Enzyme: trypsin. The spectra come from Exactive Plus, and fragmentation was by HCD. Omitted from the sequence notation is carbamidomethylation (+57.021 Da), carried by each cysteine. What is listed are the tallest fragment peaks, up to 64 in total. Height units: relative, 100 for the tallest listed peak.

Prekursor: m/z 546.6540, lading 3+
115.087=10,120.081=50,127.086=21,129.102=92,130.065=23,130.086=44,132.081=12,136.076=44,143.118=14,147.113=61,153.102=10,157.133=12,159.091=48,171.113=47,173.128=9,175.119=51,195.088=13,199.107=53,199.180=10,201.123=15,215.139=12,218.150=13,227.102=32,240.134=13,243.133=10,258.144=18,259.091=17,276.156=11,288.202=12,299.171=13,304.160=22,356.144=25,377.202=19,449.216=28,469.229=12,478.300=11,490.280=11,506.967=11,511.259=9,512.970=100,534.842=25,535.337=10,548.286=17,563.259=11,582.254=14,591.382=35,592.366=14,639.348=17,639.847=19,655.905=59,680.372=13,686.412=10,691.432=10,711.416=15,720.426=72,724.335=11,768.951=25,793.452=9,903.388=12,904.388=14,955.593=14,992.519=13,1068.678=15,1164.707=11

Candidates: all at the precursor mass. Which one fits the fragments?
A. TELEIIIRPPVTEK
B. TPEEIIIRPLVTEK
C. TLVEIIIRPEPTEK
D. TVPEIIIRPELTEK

B

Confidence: secure, 99%
Interpreted peaks:
147.113  y1
276.156  y2
377.202  y3
686.412  y6
955.593  y8
478.300  y8(2+)
1068.678  y9
534.842  y9(2+)
591.382  y10(2+)
655.905  y11(2+)
720.426  y12(2+)
768.951  y13(2+)
512.970  y13(3+)
199.107  b2
129.102  y1-H2O
130.086  y1-NH3
258.144  y2-H2O
711.416  y12-H2O(2+)
171.113  a2
356.144  internal PEE
469.229  internal PEEI